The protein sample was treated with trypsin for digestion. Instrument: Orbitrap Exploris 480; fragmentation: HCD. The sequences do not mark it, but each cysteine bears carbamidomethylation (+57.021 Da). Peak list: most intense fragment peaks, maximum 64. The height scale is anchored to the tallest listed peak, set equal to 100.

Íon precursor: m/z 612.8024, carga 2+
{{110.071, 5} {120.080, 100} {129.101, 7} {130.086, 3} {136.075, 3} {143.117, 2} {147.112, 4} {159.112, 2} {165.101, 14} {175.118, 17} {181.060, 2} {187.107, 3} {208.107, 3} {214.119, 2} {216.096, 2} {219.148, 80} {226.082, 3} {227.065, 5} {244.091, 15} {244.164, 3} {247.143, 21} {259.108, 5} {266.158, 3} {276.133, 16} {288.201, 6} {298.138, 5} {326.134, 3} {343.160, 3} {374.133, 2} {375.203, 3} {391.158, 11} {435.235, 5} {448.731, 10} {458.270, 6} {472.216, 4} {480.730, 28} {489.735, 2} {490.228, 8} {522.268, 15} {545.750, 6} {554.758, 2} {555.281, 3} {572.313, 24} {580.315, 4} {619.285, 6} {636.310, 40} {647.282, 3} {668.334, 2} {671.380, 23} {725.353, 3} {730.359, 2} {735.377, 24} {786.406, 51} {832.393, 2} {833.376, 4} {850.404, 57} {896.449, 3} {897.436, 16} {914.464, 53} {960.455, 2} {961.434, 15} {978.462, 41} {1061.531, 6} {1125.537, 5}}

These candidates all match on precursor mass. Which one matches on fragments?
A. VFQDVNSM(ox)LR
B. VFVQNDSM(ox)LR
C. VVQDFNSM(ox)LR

Option A, VFQDVNSM(ox)LR. Compare the matched b and y ions: 13 for A, 8 for B and 6 for C.

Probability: 0.99
Peak assignments:
120.08	imm(F)
175.12	y1
214.12	internal VN
216.10	internal QD-CO
219.15	a2
244.09	internal QD
247.14	b2
276.13	internal FQ
288.20	y2
343.16	internal QDV
375.20	b3
391.16	internal FQD
435.24	y3
458.27	y4-CH4SO
472.22	b4-H2O
480.73	y8-H2O(2+)
489.74	y8(2+)
490.23	b4
522.27	y4
554.76	y9-NH3(2+)
572.31	y5-CH4SO
619.29	y5-NH3
636.31	y5
671.38	y6-CH4SO
735.38	y6
786.41	y7-CH4SO
832.39	y7-H2O
833.38	y7-NH3
850.40	y7
914.46	y8-CH4SO
960.46	y8-H2O
961.43	y8-NH3
978.46	y8
1061.53	y9-CH4SO
1125.54	y9